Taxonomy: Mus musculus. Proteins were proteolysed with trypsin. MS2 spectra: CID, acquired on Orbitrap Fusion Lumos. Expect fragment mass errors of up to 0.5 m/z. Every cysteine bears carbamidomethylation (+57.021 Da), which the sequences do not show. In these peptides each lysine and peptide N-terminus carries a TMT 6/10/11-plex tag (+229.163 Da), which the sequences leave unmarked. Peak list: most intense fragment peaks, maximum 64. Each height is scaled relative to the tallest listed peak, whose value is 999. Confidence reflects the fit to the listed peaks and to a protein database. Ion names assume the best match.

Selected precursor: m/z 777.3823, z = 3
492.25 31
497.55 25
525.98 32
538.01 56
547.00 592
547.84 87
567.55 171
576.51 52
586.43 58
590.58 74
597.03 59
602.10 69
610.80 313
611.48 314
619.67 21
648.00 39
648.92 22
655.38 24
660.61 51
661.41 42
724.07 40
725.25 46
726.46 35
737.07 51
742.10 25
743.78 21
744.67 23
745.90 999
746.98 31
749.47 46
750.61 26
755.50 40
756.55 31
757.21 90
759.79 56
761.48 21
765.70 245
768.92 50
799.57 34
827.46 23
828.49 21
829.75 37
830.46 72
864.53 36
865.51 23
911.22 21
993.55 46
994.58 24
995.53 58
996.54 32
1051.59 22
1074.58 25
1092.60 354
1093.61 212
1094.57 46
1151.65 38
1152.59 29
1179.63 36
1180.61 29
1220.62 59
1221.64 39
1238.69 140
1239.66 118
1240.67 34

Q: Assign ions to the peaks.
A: 492.25 = y4 | 655.38 = y5 +Y | 827.46 = y7 +TA | 995.53 = y9 +PA | 1092.60 = y10 +P | 547.00 = y10++ | 1179.63 = y11 +S | 586.43 = b4 | 749.47 = b5 +Y | 864.53 = b6 +D | 993.55 = b7 +E | 1151.65 = b9 +GT | 1238.69 = b10 +S | 610.80 = b10-H2O++ | 750.61 = b5 isotope | 865.51 = b6 isotope | 994.58 = b7 isotope | 996.54 = y9 isotope | 1093.61 = y10 isotope | 1152.59 = b9 isotope | 1180.61 = y11 isotope | 1239.66 = b10 isotope

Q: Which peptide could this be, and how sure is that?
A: VSAVYDEGTSPPATAYDTTR (prob. 0.99)

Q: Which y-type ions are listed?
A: y4, y5, y7, y9, y10 and y11.

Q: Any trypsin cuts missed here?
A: No, none.

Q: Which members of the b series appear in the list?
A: b4, b5, b6, b7, b9 and b10.